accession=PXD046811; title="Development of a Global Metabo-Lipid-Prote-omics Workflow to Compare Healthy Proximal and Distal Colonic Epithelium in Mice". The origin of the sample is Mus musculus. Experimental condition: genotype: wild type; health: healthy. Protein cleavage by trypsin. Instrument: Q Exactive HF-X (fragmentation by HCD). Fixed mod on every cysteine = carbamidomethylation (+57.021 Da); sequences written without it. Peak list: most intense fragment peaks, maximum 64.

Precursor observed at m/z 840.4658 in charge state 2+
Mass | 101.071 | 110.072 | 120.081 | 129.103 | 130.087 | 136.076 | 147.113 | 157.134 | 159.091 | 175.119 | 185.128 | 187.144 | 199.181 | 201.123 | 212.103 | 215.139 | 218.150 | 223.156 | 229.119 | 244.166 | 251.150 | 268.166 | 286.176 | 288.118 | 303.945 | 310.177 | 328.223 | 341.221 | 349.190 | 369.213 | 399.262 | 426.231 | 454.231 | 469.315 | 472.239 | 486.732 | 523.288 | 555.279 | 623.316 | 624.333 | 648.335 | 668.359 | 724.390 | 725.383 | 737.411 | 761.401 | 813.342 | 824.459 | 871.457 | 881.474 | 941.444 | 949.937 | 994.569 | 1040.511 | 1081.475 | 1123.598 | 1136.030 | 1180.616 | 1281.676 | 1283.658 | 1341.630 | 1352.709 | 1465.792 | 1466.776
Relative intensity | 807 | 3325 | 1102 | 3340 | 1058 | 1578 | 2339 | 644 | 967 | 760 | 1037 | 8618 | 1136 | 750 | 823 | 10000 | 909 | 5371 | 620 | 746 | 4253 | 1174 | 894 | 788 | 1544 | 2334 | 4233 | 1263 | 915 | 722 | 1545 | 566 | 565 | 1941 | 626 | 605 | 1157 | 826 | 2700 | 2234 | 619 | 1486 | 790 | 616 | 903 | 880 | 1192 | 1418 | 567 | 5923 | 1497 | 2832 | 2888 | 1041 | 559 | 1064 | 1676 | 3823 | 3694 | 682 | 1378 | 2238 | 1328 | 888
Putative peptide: TILATGELGSLTNVYK
Estimated probability: 99%
Mods: none | Formula: C75H126N18O25 | Explained intensity: 59% | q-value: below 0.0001 | Species: Mus musculus | Neutral mass: 1678.917 Da | Residues whose order the peaks leave open: T1-I2, S10-L11, N13-V14
What each peak is:
| m/z | ion |
|---|---|
| 129.10 | y1-H2O |
| 130.09 | y1-NH3 |
| 136.08 | imm. Y |
| 147.11 | y1 |
| 157.13 | internal LA-CO |
| 185.13 | internal LA |
| 187.14 | a2 |
| 201.12 | internal SL |
| 215.14 | b2 |
| 268.17 | internal LAT-H2O |
| 286.18 | internal LAT |
| 288.12 | internal TGE |
| 310.18 | y2 |
| 328.22 | b3 |
| 399.26 | b4 |
| 523.29 | y4 |
| 624.33 | y5 |
| 668.36 | b7-H2O |
| 724.39 | y14-H2O^2 |
| 824.46 | y7 |
| 881.47 | y8 |
| 994.57 | y9 |
| 1123.60 | y10 |
| 1180.62 | y11 |
| 1281.68 | y12 |
| 1352.71 | y13 |
| 1465.79 | y14 |